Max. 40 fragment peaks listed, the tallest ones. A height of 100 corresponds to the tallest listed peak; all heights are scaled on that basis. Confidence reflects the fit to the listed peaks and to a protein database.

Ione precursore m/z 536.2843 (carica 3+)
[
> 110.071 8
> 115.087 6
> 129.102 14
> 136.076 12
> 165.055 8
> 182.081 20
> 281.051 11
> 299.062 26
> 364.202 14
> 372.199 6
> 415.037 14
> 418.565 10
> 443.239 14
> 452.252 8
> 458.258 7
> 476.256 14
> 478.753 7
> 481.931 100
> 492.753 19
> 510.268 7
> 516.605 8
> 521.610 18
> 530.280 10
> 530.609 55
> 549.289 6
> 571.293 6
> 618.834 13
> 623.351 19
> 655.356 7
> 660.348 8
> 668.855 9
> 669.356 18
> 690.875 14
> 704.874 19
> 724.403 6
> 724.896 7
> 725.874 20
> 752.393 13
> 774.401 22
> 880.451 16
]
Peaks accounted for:
- 182.081: y1
- 510.268: y4
- 623.351: y5
- 752.393: y6
- 880.451: y7
- 668.855: y11++
- 725.874: y12++
- 372.199: b3
- 443.239: b4
- 571.293: b5
- 364.202: b6++
- 492.753: b8++
- 549.289: b9++
- 618.834: b10-NH3++
- 669.356: b11-NH3++
- 704.874: b12-NH3++
- 530.280: precursor-H2O+++
- 530.609: precursor-NH3+++
- 136.076: Y immonium
ID: RNTAQRQEIRTAY (very strong, 99%)
Error: -1.5 ppm
Matched intensity: 48%
Backbone bonds with an ion: 10 of 12
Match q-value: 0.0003
From protein: Annexin A4 (ANXA4, P09525)
Protein's organism: Homo sapiens
Residues the ladder does not order: R10-A12

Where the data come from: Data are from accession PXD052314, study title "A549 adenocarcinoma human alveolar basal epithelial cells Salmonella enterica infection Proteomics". The study covers Escherichia coli and Homo sapiens. Sample conditions: strain: A549; material: cells. Note that the peptides were measured with no protease digestion. For these measurements the instrument was Orbitrap Exploris 480 and fragmentation was done by HCD.